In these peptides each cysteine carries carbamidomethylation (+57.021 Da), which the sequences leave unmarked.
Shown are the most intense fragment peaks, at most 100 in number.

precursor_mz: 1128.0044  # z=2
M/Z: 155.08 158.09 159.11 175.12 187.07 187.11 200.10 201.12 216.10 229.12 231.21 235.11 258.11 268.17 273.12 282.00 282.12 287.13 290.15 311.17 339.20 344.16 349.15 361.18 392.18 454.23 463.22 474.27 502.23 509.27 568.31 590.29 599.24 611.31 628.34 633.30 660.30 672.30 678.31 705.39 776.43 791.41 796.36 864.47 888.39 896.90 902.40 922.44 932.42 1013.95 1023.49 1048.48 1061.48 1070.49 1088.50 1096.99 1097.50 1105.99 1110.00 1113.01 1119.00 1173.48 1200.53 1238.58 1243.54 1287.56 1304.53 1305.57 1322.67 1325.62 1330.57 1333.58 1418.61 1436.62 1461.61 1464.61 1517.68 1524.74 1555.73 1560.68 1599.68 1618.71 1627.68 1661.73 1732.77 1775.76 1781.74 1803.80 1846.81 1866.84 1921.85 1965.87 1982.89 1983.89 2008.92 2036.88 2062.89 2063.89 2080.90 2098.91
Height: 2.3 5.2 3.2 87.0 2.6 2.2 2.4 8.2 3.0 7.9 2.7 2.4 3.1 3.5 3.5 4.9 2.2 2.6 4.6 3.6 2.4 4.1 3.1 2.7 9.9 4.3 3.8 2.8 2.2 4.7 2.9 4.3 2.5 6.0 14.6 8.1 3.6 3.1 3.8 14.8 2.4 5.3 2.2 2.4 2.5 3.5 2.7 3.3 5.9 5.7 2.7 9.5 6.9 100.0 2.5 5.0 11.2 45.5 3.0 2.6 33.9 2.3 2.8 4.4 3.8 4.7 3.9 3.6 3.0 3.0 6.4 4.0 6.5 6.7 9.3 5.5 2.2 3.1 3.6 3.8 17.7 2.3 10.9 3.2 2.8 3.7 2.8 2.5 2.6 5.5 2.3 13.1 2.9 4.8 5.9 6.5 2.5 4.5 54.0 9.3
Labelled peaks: -
Leading candidate: unidentified

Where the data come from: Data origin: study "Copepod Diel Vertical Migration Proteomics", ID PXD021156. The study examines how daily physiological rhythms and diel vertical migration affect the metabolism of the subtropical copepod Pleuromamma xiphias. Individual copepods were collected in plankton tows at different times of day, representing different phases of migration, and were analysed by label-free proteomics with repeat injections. Sample details: organism: Pleuromamma xiphias; material: whole body (single copepod); setting: open ocean, subtropical Atlantic, plankton tow. The protease used was trypsin. MS instrument: Q Exactive | fragmentation: HCD.